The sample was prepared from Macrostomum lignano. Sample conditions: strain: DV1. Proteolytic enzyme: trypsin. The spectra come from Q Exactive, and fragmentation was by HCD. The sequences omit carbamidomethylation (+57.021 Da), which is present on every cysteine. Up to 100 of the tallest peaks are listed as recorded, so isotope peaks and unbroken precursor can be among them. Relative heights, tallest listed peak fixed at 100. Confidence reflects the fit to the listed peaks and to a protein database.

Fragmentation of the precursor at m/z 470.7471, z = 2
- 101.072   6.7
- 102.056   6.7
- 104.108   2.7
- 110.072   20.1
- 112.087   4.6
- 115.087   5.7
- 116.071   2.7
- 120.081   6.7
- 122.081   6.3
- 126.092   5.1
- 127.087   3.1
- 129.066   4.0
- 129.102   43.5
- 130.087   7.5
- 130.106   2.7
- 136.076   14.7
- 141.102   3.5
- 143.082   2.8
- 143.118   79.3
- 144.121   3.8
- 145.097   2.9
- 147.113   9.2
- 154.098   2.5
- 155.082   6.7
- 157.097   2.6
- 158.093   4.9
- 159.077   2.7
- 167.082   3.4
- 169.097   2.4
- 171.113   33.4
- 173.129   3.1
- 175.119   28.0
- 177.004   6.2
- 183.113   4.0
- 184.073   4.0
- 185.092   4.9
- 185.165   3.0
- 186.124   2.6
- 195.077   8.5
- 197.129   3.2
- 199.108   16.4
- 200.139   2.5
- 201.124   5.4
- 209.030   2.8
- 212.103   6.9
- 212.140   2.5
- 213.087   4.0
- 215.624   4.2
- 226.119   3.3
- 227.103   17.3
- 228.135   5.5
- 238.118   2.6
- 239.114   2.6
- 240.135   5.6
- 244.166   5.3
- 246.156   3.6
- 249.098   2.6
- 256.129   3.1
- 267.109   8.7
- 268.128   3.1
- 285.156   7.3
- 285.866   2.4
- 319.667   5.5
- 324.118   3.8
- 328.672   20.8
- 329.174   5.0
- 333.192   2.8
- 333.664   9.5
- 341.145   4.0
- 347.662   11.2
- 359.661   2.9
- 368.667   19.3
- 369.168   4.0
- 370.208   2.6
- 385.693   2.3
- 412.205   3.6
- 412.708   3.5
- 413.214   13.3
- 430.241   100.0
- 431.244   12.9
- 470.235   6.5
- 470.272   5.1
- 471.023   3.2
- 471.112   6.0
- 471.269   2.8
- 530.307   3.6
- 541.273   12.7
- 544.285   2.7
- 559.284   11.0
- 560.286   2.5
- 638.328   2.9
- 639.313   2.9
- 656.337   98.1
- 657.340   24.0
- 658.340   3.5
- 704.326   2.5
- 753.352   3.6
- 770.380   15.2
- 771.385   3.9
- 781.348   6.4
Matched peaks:
- y4, 430.24
- y6, 656.34
- a2, 143.12
- b2, 171.11
- y1, 175.12
- y6 isotope, 657.34
- y6^2, 328.67
- int PE, 227.10
- int PE-28, 199.11
- y7, 770.38
- y4-17, 413.21
- y4 isotope, 431.24
- y5-18, 541.27
- y5, 559.28
- b3, 285.16
- int NP, 212.10
- imm E, 102.06
- y6-18^2, 319.67
- int LN, 228.14
- y6^2 isotope, 329.17
- y1-17, 158.09
- int PS, 185.09
- imm R-17, 112.09
- y4^2, 215.62
- int NPE, 341.15
- y7 isotope, 771.39
- a2 isotope, 144.12
- y2, 246.16
- y7-17, 753.35
- y6 2nd isotope, 658.34
- int PS-18, 167.08
- b3-17, 268.13
- int PSA, 256.13
- y6-18, 638.33
- y6-17, 639.31
- y3, 333.19
- int SA, 159.08
- int PS-28, 157.10
- int PSA-18, 238.12
- int LN-28, 200.14
- y5 isotope, 560.29
- y7^2, 385.69
What it could be:
1) GLNPEPSAR (confidence 99%)
PTMs: none
Theoretical neutral mass: 939.4774 Da
Bonds covered: 7 of 8
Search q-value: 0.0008
Observed mass: 939.480 Da